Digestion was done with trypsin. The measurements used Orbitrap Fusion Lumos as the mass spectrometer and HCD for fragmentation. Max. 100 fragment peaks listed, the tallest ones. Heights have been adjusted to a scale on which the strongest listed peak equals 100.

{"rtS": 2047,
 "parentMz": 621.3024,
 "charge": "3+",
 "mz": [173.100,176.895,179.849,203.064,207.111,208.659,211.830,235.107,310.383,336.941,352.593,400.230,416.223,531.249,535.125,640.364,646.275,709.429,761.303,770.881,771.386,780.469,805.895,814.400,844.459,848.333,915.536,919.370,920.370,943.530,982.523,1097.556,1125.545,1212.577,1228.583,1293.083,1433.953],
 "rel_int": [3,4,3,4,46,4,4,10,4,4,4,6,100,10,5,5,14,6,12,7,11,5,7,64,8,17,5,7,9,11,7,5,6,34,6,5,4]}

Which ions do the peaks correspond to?
416.223,y4+
814.400,y16++
207.111,a2+
848.333,y8+
646.275,y6+
761.303,y7+
943.530,b9+
771.386,y15++ iso1
235.107,b2+
531.249,y5+
844.459,b8+
805.895,y16-NH3++
919.370,y9+
770.881,y15++
1228.583,y12+
400.230,int SGVR
915.536,a9+
203.064,int SD

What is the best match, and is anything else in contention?
AYSGVRPLVASDDDPSGR
Confidence: confident

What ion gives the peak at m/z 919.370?
The signal at m/z 919.370 corresponds to y9+, namely the last 9 residues (ASDDDPSGR), charge 1+.

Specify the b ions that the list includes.
b2, b8 and b9.

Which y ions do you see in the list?
y4, y5, y6, y7, y8, y9, y12, y15 and y16.

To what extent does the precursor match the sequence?
The error is -6.0 ppm, given a calculated m/z of 621.3061.